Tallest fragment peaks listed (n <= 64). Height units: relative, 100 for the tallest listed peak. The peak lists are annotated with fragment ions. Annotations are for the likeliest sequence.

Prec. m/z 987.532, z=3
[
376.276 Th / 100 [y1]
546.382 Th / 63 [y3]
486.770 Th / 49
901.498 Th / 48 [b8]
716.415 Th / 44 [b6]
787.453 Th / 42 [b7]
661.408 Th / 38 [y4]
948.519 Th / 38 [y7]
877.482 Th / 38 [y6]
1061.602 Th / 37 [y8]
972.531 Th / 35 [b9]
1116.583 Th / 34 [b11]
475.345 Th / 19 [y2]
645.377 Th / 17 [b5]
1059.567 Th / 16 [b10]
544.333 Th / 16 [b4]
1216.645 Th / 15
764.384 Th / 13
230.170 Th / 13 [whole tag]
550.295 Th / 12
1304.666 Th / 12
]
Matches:
#1 [TMT6plex]-GGTVTAANASGVSDGAAAVIIASEDAVK[TMT6plex] - 0.99
Mods: a TMT 6/10/11-plex tag on the N-terminus and a TMT 6/10/11-plex tag on K28; Monoisotopic mass: 2959.5868 Da; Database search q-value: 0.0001; Protein: 3-ketoacyl-CoA thiolase, mitochondrial (acaa2, Q7ZVG1); Residues: 242-269; Taxon: Danio rerio; Neutral mass: 2959.574 Da; Order not shown by the fragments: G1-V4, V12-I20, S23-E24

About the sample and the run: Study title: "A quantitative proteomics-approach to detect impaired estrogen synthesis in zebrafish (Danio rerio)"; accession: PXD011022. The sample was sourced from Danio rerio. Protease for the digest: trypsin. The instrument used was Q Exactive.